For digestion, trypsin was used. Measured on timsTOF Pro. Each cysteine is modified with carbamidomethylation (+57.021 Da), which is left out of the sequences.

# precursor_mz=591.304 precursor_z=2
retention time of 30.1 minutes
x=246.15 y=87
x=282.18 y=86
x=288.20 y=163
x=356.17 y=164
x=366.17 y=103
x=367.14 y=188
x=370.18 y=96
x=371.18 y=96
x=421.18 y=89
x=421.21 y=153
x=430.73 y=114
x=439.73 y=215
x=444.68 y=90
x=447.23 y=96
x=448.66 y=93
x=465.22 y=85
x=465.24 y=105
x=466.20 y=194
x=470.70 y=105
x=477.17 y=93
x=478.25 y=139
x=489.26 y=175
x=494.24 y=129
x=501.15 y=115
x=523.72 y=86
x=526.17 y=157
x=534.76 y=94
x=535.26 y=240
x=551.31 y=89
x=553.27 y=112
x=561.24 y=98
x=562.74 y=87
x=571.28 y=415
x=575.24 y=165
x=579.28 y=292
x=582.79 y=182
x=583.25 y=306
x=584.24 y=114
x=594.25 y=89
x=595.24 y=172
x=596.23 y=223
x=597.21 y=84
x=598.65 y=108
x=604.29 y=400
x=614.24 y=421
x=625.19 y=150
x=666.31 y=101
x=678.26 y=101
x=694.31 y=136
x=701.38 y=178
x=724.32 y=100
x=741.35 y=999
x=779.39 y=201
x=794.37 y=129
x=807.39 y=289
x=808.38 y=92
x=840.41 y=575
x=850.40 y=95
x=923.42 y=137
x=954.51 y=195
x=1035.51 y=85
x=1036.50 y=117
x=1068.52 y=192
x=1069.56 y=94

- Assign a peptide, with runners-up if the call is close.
  IDLVHDNVEK [firm, 99%]

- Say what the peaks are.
  371.18 = y6(2+), 466.20 = int(VHDN), 489.26 = y4, 534.76 = y9(2+), 582.79 = prec-NH3(2+), 604.29 = y5, 724.32 = y6-NH3, 741.35 = y6, 779.39 = a7, 807.39 = b7, 840.41 = y7, 1068.52 = y9

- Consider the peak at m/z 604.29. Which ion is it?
  You are looking at y5 at m/z 604.29, which corresponds to the last 5 residues (DNVEK), charge 1+.

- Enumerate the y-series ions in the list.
  y4, y5, y6, y7 and y9.

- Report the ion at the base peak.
  The ion at m/z 741.35 is y6, corresponding to the last 6 residues (HDNVEK), charge 1+.